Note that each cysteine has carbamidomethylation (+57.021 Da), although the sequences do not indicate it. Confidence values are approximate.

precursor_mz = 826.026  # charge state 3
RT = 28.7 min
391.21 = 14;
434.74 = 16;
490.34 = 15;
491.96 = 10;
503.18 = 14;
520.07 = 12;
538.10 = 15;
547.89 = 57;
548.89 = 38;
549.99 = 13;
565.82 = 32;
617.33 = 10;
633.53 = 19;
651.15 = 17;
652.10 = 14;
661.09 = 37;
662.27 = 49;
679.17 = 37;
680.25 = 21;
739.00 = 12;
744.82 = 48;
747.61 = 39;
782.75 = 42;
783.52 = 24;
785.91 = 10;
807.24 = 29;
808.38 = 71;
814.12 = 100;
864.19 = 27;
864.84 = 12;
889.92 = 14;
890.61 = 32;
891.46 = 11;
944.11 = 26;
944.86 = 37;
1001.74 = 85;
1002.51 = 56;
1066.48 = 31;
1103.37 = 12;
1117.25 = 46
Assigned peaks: 503.18 -> y(4), 662.27 -> y(11)++, 747.61 -> y(13)++, 782.75 -> y(14)++, 864.84 -> y(15)++, 944.86 -> y(16)++, 1001.74 -> y(17)++, 1066.48 -> y(18)++, 1117.25 -> y(19)++
Leading candidate: ENTEDCYAGIEFEAQSEEAKR
Est. probability: 90%
Chemical formula: C102H154N28O42S
Matched intensity: 29%
Bond coverage: 9 of 20
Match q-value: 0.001
From protein: Isocitrate dehydrogenase [NADP] (C8U37_101225, A0A2T5IRE4)
Protein positions: 145-165
Taxon: Trichococcus patagoniensis
Order taken from the database: E1-N2, G9-I10, E11-E17, E18-R21

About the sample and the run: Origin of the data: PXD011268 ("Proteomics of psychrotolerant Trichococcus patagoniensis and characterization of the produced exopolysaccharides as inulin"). Taxonomy: Trichococcus patagoniensis. Proteolytic enzyme: trypsin. Instrument and fragmentation method: LTQ Orbitrap, CID. Fragment m/z values are accurate only to about 0.5.